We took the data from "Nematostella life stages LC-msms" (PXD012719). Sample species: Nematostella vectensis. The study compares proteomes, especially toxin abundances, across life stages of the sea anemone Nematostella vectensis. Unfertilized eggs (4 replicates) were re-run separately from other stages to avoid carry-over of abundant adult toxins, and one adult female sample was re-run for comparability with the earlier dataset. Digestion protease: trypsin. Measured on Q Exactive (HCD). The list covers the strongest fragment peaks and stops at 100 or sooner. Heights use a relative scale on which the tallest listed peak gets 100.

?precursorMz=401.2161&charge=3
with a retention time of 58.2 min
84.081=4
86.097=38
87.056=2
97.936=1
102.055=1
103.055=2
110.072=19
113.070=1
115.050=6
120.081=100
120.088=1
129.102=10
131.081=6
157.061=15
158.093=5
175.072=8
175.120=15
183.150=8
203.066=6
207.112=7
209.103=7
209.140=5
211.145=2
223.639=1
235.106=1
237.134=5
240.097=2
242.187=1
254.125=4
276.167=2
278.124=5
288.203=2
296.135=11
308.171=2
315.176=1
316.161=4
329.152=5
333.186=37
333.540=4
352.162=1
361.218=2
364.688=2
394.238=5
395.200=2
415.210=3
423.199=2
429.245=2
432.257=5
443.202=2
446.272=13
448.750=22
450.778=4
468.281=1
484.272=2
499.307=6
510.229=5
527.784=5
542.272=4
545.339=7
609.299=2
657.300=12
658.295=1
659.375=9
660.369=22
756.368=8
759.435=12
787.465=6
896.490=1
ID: FSAHVDVIGTR
Posterior probability: 99%
Modifications: none
Elemental formula: C53H84N16O16
Calculated monoisotopic mass: 1200.6251 Da
Precursor error: +1.1 ppm
Explained intensity: 74%
Cleavages seen: 10 of 10
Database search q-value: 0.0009
From protein: 3-keto-disaccharide hydrolase domain-containing protein (NEMVEDRAFT_v1g246689, A7SQ30)
Position in protein: 329-339
Organism: Nematostella vectensis
Peptide ends: one end was not made by the enzyme
Residues whose order the peaks leave open: none
Fragment ions: {"L/I immonium": 86.10, "H immonium": 110.07, "F immonium": 120.08, "y1-NH3": 158.09, "y1": 175.12, "a2": 207.11, "int. AH": 209.10, "int. HV-CO": 209.14, "y4^2+": 223.64, "b2": 235.11, "int. HV": 237.13, "y2": 276.17, "int. SAH-H2O": 278.12, "int. SAH": 296.14, "int. AHV": 308.17, "y3-H2O": 315.18, "y3-NH3": 316.16, "b6^2+": 329.15, "y3": 333.19, "int. HVD": 352.16, "int. SAHV": 395.20, "a4": 415.21, "int. AHVD": 423.20, "y4-NH3": 429.25, "b4": 443.20, "y4": 446.27, "y8^2+": 448.75, "y9^2+": 484.27, "y10^2+": 527.78, "b5": 542.27, "y5": 545.34, "b6": 657.30, "y6": 660.37, "b7": 756.37, "y7": 759.44, "y8": 896.49}